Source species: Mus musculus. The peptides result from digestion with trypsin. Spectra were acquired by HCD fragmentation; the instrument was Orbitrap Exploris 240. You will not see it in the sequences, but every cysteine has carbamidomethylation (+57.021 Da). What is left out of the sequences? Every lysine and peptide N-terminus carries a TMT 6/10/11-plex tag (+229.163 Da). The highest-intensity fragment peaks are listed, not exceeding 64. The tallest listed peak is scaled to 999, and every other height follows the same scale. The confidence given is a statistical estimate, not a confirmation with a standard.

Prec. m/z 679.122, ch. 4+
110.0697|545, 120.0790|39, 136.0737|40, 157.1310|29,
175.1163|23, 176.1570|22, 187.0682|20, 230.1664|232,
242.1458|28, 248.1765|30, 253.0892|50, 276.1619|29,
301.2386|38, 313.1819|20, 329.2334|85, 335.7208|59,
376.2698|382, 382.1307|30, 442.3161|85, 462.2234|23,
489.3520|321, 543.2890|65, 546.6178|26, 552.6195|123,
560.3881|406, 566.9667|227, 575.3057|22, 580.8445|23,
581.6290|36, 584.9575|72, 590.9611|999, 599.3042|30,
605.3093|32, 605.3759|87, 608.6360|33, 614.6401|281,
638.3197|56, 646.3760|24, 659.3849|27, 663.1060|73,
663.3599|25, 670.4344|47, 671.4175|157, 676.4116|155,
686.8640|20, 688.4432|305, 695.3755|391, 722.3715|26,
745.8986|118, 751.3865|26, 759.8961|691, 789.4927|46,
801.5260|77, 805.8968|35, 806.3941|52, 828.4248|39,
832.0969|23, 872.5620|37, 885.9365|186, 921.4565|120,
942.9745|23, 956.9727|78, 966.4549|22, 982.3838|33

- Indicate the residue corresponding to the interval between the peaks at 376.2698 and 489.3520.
  The spacing comes out at 113.0822. That corresponds to leucine or isoleucine (L/I), residue mass 113.0841.

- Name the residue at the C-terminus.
  Lysine [K].

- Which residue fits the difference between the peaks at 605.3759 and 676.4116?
  The residue matching the gap of 71.0357 is alanine (A), residue mass 71.0371.

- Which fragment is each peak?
  376.2698 y1 | 489.3520 y2 | 560.3881 y3 | 688.4432 y4 | 801.5260 y5 | 872.5620 y6 | 329.2334 b1 | 442.3161 b2 | 605.3759 b3 | 676.4116 b4 | 789.4927 b5 | 580.8445 b8²⁺ | 695.3755 b10²⁺ | 759.8961 b11²⁺ | 828.4248 b12²⁺ | 552.6195 b12³⁺ | 885.9365 b13²⁺ | 590.9611 b13³⁺ | 921.4565 b14²⁺ | 614.6401 b14³⁺ | 956.9727 b15²⁺ | 638.3197 b15³⁺ | 670.4344 y4-H2O | 671.4175 y4-NH3 | 686.8640 b10-NH3²⁺ | 751.3865 b11-NH3²⁺ | 301.2386 a1 | 187.0682 internal-DA | 242.1458 internal-IQ | 253.0892 internal-HD | 313.1819 internal-AIQ | 382.1307 internal-DEH | 462.2234 internal-YALN | 110.0697 imm. H | 136.0737 imm. Y | 230.1664 tag ion

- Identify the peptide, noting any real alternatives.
  VIYALNTRNDEHDAAIQALK (99%)

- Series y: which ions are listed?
  y1, y2, y3, y4, y5 and y6.

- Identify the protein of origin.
  Family with sequence similarity 184, member A (Fam184a, E9PW83), residues 57 to 76.

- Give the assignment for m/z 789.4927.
  Peak at m/z 789.4927, assigned b5: the first 5 residues (VIYAL), charge 1+.

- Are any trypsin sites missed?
  Missed after R8; count 1.